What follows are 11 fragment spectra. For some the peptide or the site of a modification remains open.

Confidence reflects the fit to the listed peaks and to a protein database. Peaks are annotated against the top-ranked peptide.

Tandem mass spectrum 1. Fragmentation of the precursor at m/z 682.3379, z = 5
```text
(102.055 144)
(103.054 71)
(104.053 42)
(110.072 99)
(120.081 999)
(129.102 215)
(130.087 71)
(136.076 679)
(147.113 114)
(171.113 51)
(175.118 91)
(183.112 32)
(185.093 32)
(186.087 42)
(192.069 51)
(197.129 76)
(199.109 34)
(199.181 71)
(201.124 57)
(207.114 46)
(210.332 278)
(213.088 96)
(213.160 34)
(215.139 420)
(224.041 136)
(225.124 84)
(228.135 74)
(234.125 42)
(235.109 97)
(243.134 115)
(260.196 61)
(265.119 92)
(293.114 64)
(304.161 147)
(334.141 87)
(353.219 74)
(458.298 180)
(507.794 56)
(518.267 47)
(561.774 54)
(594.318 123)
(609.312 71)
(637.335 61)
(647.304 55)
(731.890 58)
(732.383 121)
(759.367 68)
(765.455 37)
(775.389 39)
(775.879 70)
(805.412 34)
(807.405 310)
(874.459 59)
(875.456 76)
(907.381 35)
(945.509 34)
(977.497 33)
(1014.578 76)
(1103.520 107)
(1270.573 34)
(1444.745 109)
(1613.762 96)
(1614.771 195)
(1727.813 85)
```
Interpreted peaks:
mz,ion
147.113,y1
260.196,y2
458.298,y4
977.497,y9
1613.762,y15
1727.813,y16
243.134,b2
561.774,b10++
805.412,b14++
129.102,y1-H2O
130.087,y1-NH3
225.124,b2-H2O
609.312,b11-H2O++
1444.745,b13-H2O
102.055,a1
215.139,a2
104.053,imm(M)
110.072,imm(H)
120.081,imm(F)
Leading candidate: EIEADKHDAIILNFANPDMVGHSGM(ox)VEPTIK
Confidence: 75%
Alternative assignments: EIEADKHDAIILNFANPDM(ox)VGHSGMVEPTIK (confidence 15%)
Too few site-determining ions to place the modification firmly.
Precursor neutral mass: 3406.653 Da

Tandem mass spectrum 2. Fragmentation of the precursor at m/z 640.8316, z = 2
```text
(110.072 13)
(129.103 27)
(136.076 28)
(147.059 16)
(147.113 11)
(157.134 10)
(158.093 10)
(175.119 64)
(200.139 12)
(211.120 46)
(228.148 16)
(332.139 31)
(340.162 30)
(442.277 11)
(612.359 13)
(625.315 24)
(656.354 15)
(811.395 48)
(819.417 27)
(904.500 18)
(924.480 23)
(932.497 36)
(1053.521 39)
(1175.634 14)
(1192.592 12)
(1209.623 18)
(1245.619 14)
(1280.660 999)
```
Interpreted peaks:
mz,ion
175.119,y1
625.315,y4
811.395,y5
924.480,y6
1053.521,y7
1209.623,y8
228.148,b2
656.354,b5
819.417,b6
932.497,b7
158.093,y1-NH3
332.139,y2-NH3
1192.592,y8-NH3
211.120,b2-NH3
340.162,b3-NH3
1280.660,p
136.076,imm(Y)
Leading candidate: AREIWYLC[+71.0371]R
Confidence: 90%
Alternative assignments: none
Precursor neutral mass: 1279.649 Da

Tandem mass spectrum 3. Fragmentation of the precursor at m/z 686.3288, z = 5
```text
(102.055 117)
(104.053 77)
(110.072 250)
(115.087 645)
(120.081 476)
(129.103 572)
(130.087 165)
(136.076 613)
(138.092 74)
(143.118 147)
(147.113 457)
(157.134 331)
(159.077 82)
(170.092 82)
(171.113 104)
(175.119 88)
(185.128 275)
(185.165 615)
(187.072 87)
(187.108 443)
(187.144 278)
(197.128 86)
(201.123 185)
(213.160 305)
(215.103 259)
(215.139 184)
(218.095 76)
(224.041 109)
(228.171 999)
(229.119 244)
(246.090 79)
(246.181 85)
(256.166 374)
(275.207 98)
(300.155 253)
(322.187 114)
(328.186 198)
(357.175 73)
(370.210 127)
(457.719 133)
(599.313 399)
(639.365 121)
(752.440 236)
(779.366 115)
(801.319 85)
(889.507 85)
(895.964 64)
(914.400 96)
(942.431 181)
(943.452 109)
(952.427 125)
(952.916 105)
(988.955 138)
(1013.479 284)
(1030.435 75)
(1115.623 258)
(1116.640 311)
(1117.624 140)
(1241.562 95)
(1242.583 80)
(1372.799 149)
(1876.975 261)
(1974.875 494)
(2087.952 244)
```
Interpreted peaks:
mz,ion
147.113,y1
275.207,y2
952.427,y15++
1974.875,y16
2087.952,y17
213.160,b2
328.186,b3
779.366,b7
942.431,b8
1013.479,b9
1241.562,b11
129.103,y1-H2O
130.087,y1-NH3
185.165,a2
300.155,int ALD
357.175,int NEL
102.055,imm(E)
104.053,imm(M)
110.072,imm(H)
120.081,imm(F)
136.076,imm(Y)
Leading candidate: VLDEHANYALDVLADM(ox)FFHSTFDENELKK
Confidence: 90%
Alternative assignments: none
Molecular formula: C154H227N37O50S
Bonds covered: 11 of 28
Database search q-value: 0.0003
Precursor neutral mass: 3426.608 Da
Order not shown by the fragments: V1-L2, E4-N7, L10-D11, D15-L27

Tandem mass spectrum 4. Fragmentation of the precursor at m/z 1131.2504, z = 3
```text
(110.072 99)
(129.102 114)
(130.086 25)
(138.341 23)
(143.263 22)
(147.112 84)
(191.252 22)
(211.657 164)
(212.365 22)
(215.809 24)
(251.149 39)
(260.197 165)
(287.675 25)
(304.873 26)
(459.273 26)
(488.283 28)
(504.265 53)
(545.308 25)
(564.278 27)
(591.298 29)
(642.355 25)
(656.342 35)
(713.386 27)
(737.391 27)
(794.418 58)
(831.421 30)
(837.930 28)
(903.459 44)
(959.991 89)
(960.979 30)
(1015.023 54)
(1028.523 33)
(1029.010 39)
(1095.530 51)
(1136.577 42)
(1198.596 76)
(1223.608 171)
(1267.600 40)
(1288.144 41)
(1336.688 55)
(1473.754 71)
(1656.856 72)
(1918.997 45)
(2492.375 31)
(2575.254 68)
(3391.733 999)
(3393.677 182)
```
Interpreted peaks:
mz,ion
147.112,y1
260.197,y2
504.265,y4
1136.577,y10
1223.608,y11
1336.688,y12
1473.754,y13
737.391,y13++
564.278,b11++
1198.596,b12
656.342,b13++
794.418,b15++
837.930,b16++
903.459,b17++
1918.997,b18
959.991,b18++
1028.523,b19++
2575.254,b24
1288.144,b24++
129.102,y1-H2O
130.086,y1-NH3
591.298,b12-NH3++
1656.856,b16-H2O
3391.733,p
251.149,int LH
110.072,imm(H)
Leading candidate: DRFVLSAGHGSALLYSMLHLSGFDLSIEDLK
Confidence: 90%
Alternative assignments: none
Molecular formula: C153H239N39O46S
Bonds covered: 14 of 30
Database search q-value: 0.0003
Precursor neutral mass: 3390.729 Da
Order not shown by the fragments: D1-S11, L14-Y15, G22-D24, L25-I27, E28-D29

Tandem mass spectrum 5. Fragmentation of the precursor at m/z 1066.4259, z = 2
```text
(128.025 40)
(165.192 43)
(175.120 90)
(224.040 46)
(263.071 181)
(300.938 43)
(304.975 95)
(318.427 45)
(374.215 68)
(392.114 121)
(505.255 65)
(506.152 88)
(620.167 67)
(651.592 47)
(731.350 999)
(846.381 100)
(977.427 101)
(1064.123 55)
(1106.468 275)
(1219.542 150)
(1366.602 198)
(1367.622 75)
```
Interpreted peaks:
mz,ion
175.120,y1
374.215,y3
505.255,y4
731.350,y6
846.381,y7
977.427,y8
1106.468,y9
1219.542,y10
1366.602,y11
263.071,b2
392.114,b3
506.152,b4
620.167,b5-NH3
Leading candidate: M(ox)DENMEFLEMDPEMAQR
Confidence: 99%
Alternative assignments: none
Molecular formula: C86H134N22O33S4
Bonds covered: 12 of 16
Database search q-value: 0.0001
Precursor neutral mass: 2130.837 Da
Order not shown by the fragments: M1-D2, M5-E6, P12-E13, A15-Q16

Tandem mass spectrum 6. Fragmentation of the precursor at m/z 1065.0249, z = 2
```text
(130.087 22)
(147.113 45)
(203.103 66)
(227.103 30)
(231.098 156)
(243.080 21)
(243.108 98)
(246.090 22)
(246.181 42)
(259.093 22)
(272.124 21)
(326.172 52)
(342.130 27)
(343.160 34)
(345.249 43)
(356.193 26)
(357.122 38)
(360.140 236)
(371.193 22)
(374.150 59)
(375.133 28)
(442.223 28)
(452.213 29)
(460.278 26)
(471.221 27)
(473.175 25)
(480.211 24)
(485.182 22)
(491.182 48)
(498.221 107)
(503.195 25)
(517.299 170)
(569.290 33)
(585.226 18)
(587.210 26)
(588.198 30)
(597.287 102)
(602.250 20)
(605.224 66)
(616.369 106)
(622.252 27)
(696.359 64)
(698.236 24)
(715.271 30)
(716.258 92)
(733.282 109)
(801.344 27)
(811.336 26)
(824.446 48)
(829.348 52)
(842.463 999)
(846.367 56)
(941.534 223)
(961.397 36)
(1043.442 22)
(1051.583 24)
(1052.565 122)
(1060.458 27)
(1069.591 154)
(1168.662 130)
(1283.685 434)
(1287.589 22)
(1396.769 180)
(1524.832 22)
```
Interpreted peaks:
mz,ion
147.113,y1
246.181,y2
345.249,y3
460.278,y4
517.299,y5
616.369,y6
842.463,y8
941.534,y9
1069.591,y10
1168.662,y11
1283.685,y12
1396.769,y13
1524.832,y14
231.098,b2
360.140,b3
491.182,b4
605.224,b5
733.282,b6
846.367,b7
961.397,b8
1060.458,b9
1287.589,b11
130.087,y1-NH3
824.446,y8-H2O
1051.583,y10-H2O
1052.565,y10-NH3
342.130,b3-H2O
473.175,b4-H2O
587.210,b5-H2O
588.198,b5-NH3
715.271,b6-H2O
716.258,b6-NH3
829.348,b7-NH3
1043.442,b9-NH3
203.103,a2
227.103,int PE
243.108,int NQ
246.090,int MN
259.093,int EE
272.124,int VGD
326.172,int VPE
343.160,int DVQ
356.193,int NQI
357.122,int EMN-H2O
371.193,int VGDV
374.150,int MNQ
375.133,int EMN
471.221,int NQID
498.221,int PEVGD
503.195,int EMNQ
597.287,int PEVGDV
Leading candidate: TEEMNQIDVQVPEVGDVVK
Confidence: 99%
Alternative assignments: none
Molecular formula: C90H149N23O34S
Bonds covered: 16 of 18
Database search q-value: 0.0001
Precursor neutral mass: 2128.035 Da
Order not shown by the fragments: T1-E2, P12-E13

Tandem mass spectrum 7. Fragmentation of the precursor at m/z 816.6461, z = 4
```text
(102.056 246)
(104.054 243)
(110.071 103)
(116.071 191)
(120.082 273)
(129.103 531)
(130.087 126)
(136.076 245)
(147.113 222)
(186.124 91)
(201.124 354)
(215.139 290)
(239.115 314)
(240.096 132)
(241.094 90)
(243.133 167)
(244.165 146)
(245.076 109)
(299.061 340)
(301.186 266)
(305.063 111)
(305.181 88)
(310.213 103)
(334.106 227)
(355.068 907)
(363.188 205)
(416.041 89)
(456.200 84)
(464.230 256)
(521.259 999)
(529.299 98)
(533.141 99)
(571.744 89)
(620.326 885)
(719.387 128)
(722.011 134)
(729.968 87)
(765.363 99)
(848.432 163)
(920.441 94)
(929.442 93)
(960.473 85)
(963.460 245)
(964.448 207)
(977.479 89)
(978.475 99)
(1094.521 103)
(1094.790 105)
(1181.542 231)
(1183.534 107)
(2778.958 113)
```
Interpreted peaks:
mz,ion
147.113,y1
363.188,y3
464.230,y4
521.259,y5
620.326,y6
719.387,y7
848.432,y8
963.460,y9
1094.521,y10
1181.542,y11
239.115,b2
129.103,y1-H2O
130.087,y1-NH3
920.441,b17-NH3++
334.106,int SMD
102.056,imm(E)
104.054,imm(M)
110.071,imm(H)
Leading candidate: THTM(ox)ENGGIELETGKELIISMDEVVGTTDK
Confidence: 70%
Alternative assignments: THTMENGGIELETGKELIISM(ox)DEVVGTTDK (confidence 15%)
Too few site-determining ions to place the modification firmly.
Precursor neutral mass: 3262.555 Da

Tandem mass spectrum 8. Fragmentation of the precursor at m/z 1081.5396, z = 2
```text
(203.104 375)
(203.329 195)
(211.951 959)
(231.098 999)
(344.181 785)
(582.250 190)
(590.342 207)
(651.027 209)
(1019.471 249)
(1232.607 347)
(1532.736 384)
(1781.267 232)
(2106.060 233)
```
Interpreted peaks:
mz,ion
1232.607,y10
231.098,b2
344.181,b3
203.104,a2
Leading candidate: TEIVTSGLETIEDEDLIER
Confidence: 60%
Alternative assignments: none
Precursor neutral mass: 2161.065 Da

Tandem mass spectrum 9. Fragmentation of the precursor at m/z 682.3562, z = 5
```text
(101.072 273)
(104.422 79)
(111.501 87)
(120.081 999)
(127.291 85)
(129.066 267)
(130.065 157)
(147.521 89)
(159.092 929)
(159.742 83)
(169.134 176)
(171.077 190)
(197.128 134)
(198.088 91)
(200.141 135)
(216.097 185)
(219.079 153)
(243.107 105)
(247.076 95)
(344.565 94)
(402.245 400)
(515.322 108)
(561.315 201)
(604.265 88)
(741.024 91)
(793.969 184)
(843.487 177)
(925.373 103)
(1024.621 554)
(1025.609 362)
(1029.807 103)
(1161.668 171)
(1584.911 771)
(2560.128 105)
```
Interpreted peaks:
mz,ion
402.245,y4
515.322,y5
1024.621,y10
1161.668,y11
1584.911,y15
843.487,y16++
129.066,b2
216.097,b3
604.265,b6
198.088,b3-H2O
101.072,a2
169.134,int PV-CO
197.128,int PV
243.107,int GGQ
561.315,int PVINH
120.081,imm(F)
159.092,imm(W)
Leading candidate: GASC[+71.0371]TITNIGSAGGQWFTPVINHPEVAILGIGR
Confidence: 90%
Alternative assignments: none
Precursor neutral mass: 3406.745 Da

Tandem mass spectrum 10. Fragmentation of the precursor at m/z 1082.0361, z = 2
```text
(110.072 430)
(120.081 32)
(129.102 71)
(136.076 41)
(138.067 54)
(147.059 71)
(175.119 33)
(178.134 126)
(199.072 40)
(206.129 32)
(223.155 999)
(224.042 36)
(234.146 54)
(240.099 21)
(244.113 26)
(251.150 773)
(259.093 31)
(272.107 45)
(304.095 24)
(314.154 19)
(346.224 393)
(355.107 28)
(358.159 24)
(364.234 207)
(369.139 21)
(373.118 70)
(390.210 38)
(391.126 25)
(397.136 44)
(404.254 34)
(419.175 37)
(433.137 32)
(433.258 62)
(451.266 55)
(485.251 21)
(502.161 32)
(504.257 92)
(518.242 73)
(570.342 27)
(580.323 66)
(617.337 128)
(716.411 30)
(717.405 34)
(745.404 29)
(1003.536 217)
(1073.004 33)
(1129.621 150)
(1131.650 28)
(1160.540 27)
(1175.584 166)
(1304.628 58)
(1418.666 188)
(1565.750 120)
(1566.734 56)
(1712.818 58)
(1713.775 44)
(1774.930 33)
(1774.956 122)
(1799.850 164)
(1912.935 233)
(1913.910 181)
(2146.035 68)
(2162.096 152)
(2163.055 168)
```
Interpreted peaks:
mz,ion
175.119,y1
390.210,y3
504.257,y4
617.337,y5
716.411,y6
1003.536,y8
1175.584,y10
1304.628,y11
1418.666,y12
1565.750,y13
1712.818,y14
1799.850,y15
1912.935,y16
251.150,b2
364.234,b3
451.266,b4
745.404,b6
1160.540,b10
346.224,b3-H2O
433.258,b4-H2O
580.323,b5-H2O
223.155,a2
717.405,a6
110.072,imm(H)
120.081,imm(F)
Leading candidate: HIISFFNEGDC[+71.0371]LVLNNTR
Confidence: 90%
Alternative assignments: none
Precursor neutral mass: 2162.058 Da

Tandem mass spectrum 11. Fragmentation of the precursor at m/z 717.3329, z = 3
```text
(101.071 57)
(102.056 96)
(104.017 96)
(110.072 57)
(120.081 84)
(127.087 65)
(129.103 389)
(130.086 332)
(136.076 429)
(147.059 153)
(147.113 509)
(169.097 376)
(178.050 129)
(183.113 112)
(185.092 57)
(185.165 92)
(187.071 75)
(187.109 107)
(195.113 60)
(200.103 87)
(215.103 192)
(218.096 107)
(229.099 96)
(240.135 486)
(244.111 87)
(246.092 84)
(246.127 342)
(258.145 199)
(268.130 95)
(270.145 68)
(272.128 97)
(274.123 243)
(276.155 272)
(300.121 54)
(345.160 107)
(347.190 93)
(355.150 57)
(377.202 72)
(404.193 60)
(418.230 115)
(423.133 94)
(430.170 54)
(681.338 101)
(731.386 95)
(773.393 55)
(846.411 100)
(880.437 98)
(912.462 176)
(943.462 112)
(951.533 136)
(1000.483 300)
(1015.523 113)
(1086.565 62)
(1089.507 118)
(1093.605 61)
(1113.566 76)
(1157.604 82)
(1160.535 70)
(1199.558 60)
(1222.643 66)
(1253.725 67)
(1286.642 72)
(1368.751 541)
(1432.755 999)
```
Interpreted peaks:
mz,ion
147.113,y1
731.386,y7
846.411,y8
943.462,y9
1000.483,y10
1113.566,y11
215.103,b2
272.128,b3
129.103,y1-H2O
130.086,y1-NH3
187.109,a2
102.056,imm(E)
110.072,imm(H)
136.076,imm(Y)
Leading candidate: VDGEPC[+71.0371]TTYIGPDGAGHYVK
Confidence: 90%
Alternative assignments: none
Precursor neutral mass: 2148.977 Da

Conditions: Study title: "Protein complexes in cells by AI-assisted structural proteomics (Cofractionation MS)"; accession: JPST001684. The sample was taken from Bacillus subtilis subsp. subtilis str. 168. For digestion, trypsin was used. For these measurements the instrument was Q Exactive.